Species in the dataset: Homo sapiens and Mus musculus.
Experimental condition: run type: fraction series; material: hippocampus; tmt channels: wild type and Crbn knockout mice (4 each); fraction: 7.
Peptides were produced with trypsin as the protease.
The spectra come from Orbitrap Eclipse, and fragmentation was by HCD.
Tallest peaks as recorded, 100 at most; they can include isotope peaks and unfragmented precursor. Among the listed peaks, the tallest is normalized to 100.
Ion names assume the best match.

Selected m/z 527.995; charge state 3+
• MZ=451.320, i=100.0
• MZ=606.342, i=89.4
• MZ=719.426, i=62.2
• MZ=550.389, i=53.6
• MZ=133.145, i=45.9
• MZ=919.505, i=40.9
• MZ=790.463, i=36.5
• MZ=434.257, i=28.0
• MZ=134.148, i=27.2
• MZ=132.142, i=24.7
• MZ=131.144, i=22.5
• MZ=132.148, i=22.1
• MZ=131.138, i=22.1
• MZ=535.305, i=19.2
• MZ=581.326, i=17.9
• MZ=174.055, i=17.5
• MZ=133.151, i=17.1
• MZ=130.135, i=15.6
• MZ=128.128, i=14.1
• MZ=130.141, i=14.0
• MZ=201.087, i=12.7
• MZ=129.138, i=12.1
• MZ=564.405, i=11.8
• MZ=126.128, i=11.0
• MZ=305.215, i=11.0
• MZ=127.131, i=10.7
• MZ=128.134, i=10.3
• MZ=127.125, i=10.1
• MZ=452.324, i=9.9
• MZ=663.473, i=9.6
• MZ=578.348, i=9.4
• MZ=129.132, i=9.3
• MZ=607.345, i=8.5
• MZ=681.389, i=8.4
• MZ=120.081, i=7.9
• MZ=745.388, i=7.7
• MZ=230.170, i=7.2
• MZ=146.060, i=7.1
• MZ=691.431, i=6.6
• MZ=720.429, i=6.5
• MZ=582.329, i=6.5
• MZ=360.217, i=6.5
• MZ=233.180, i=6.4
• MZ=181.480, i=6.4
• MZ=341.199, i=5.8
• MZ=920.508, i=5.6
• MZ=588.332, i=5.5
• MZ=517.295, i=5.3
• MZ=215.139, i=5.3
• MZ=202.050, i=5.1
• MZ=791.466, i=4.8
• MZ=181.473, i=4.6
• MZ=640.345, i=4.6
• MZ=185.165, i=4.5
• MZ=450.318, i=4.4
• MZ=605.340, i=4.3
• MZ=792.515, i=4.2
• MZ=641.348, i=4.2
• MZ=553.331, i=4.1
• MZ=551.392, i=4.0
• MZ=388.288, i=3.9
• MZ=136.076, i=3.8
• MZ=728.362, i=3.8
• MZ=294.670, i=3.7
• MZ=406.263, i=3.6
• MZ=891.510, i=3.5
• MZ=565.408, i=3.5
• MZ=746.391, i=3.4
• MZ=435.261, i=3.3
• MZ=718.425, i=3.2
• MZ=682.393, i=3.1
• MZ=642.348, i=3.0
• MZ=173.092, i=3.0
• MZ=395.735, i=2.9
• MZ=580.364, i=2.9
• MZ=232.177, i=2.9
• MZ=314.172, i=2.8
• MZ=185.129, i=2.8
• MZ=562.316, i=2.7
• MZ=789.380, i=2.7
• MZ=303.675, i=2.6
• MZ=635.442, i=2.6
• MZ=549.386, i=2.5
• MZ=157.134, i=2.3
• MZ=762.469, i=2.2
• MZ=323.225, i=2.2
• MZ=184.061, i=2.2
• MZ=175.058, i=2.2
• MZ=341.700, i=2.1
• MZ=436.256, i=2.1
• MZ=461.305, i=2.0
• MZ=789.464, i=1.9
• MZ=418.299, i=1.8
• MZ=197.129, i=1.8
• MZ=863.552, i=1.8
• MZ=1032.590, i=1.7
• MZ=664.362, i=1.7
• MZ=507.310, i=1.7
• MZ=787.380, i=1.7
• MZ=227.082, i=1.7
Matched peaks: 451.320 y1 +K[TMTpro] | 564.405 y2 +I | 792.515 y4 +VE | 863.552 y5 +A | 606.342 b3 +[TMTpro]-AET | 719.426 b4 +L | 790.463 b5 +A | 588.332 b3-H2O | 578.348 a3 | 691.431 a4 | 762.469 a5 | 157.134 int LA-CO | 185.129 int LA | 197.129 int TL-H2O | 215.139 int TL | 305.215 intact tag | 126.128 reporter | 127.125 reporter | 127.131 reporter | 128.128 reporter | 128.134 reporter | 129.132 reporter | 129.138 reporter | 130.135 reporter | 130.141 reporter | 131.138 reporter | 131.144 reporter | 132.142 reporter | 132.148 reporter | 133.145 reporter | 133.151 reporter | 134.148 reporter | 452.324 y1 isotope | 565.408 y2 isotope | 607.345 b3 isotope | 720.429 b4 isotope | 791.466 b5 isotope
Sequence: [TMTpro]-AETLAVEIK[TMTpro]
P(correct): 98%
Could also be: n/a
Modifications: a TMTpro tag on the N-terminus and a TMTpro tag on K9; Theoretical neutral mass: 1580.9635 Da; Bond coverage: 5 of 8; Order taken from the database: A1-T3, V6-E7